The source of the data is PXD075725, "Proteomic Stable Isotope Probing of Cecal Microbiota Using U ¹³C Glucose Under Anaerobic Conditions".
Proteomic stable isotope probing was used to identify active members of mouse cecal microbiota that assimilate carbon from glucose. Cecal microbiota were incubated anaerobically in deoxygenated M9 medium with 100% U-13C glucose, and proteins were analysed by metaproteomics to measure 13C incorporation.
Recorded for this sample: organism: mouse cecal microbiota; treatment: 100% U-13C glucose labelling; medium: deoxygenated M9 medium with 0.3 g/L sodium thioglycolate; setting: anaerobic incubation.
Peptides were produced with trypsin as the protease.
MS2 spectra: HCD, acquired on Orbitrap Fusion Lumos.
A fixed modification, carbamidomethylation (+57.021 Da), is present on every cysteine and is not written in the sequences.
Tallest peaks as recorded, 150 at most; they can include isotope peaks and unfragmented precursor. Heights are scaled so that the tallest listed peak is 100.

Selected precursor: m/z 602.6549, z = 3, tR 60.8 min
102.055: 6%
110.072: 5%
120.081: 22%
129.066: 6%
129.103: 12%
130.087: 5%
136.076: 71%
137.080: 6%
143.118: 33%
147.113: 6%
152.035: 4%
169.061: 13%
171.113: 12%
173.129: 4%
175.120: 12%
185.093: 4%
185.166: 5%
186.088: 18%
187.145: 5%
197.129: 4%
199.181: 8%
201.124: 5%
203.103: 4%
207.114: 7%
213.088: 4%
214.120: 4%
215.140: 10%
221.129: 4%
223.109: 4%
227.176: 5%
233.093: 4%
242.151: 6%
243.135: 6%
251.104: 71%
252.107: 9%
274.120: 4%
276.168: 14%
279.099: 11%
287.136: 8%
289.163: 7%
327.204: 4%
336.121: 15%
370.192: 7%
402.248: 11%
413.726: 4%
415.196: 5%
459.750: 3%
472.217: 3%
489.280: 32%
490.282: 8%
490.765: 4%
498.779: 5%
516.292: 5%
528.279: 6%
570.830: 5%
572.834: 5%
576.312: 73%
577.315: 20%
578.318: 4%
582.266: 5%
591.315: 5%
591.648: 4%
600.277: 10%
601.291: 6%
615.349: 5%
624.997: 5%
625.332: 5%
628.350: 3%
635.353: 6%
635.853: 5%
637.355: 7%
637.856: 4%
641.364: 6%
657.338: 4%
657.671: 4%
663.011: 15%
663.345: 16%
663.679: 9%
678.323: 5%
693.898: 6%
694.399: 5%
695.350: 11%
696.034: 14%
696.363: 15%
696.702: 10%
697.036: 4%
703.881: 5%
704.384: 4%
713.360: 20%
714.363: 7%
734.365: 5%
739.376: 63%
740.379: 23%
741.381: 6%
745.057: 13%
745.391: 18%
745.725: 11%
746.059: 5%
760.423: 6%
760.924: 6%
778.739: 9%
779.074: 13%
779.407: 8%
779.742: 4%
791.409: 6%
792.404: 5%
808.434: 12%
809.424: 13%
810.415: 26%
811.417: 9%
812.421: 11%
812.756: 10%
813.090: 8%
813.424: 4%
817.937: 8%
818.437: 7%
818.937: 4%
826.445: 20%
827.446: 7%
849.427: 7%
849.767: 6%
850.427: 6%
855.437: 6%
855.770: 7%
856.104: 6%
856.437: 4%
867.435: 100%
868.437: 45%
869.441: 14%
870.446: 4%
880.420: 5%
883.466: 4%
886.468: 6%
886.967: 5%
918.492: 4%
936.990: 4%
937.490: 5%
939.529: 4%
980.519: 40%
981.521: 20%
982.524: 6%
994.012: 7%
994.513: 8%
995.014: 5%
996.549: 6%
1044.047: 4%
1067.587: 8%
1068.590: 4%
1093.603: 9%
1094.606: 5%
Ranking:
#1 GQTGQQLLLGAYSSLNR (prob. 0.99)
Modified residues: none
Molecular formula: C77H128N24O26
Calculated mass: 1804.9432 Da
Precursor mass error: -0.2 ppm
Matched intensity: 62%
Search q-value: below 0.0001
Observed mass: 1804.943 Da
Order not shown by the fragments: G1-Q2, G4-Q5
Peaks accounted for:
y(8)	867.435
y(5)	576.312
imm. Y	136.076
int. YS	251.104
y(6)	739.376
y(8) 13C	868.437
y(9)	980.519
int. LG-CO	143.118
y(4)	489.280
y(7)	810.415
y(6) 13C	740.379
y(5) 13C	577.315
b(8)	826.445
y(9) 13C	981.521
b(7)	713.360
b(2)	186.088
y(8) 13C2	869.441
b(2)-NH3	169.061
b(8)-NH3	809.424
int. LG	171.113
b(8)-H2O	808.434
y(1)	175.120
b(7)-H2O	695.350
y(3)	402.248
b(6)	600.277
y(7) 13C	811.417
int. YS 13C	252.107
y(10)	1093.603
int. LL-CO	199.181
y(4) 13C	490.282
b(3)	287.136
b(11)	1067.587
b(7) 13C	714.363
y(2)	289.163
b(8) 13C	827.446
y(8)-H2O	849.427
y(6)++	370.192
y(14)++ 13C	760.924
y(9) 13C2	982.524
y(8)-H2O 13C	850.427
imm. Y 13C	137.080
int. GA	129.066
b(10)	996.549
y(6) 13C2	741.381
int. QL	242.151
y(14)++	760.423
int. QTGQ	415.196
int. LL	227.176
y(10) 13C	1094.606
int. SL	201.124
b(6)-H2O	582.266
int. YS-H2O	233.093
y(9)++	490.765
b(9)	939.529
y(5) 13C2	578.318
y(8) 13C3	870.446
b(11) 13C	1068.590
int. YS-CO	223.109
int. SL-CO	173.129
b(5)	472.217